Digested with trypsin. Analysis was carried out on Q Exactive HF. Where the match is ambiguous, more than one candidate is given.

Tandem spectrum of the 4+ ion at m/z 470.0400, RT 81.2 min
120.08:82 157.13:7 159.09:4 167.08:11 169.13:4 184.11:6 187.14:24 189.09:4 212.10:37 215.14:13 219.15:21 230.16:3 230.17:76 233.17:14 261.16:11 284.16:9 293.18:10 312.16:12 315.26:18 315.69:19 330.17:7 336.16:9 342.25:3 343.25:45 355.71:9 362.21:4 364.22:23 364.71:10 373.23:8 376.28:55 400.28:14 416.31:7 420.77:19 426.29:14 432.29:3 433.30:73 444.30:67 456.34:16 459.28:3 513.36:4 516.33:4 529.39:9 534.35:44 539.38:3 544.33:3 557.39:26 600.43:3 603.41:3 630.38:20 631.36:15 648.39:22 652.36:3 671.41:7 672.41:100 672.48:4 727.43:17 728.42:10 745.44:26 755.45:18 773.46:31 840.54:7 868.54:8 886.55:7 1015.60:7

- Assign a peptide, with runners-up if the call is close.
  [TMT6plex]-LTLDTIFVPNTGK[TMT6plex], probability 0.90

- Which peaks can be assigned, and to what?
  376.28 (y1), 433.30 (y2), 534.35 (y3), 648.39 (y4), 745.44 (y5), 373.23 (y5++), 343.25 (b1), 444.30 (b2), 557.39 (b3), 672.41 (b4), 773.46 (b5), 886.55 (b6), 516.33 (y3-H2O), 630.38 (y4-H2O), 631.36 (y4-NH3), 315.69 (y4-H2O++), 727.43 (y5-H2O), 728.42 (y5-NH3), 364.22 (y5-H2O++), 364.71 (y5-NH3++), 652.36 (y10-NH3++), 426.29 (b2-H2O), 539.38 (b3-H2O), 755.45 (b5-H2O), 868.54 (b6-H2O), 1015.60 (b7-H2O), 315.26 (a1), 416.31 (a2), 529.39 (a3), 184.11 (internal PN-CO), 187.14 (internal TL-CO), 212.10 (internal PN), 215.14 (internal TL), 233.17 (internal IF-CO), 261.16 (internal IF), 312.16 (internal TLD-H2O), 330.17 (internal TLD), 362.21 (internal TIF), 120.08 (Imm-F), 230.17 (tag ion)

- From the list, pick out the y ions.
  y1, y2, y3, y4 and y5.

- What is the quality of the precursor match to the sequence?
  Expected m/z 470.0342; deviation +12.4 ppm.

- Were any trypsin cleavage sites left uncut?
  No missed sites.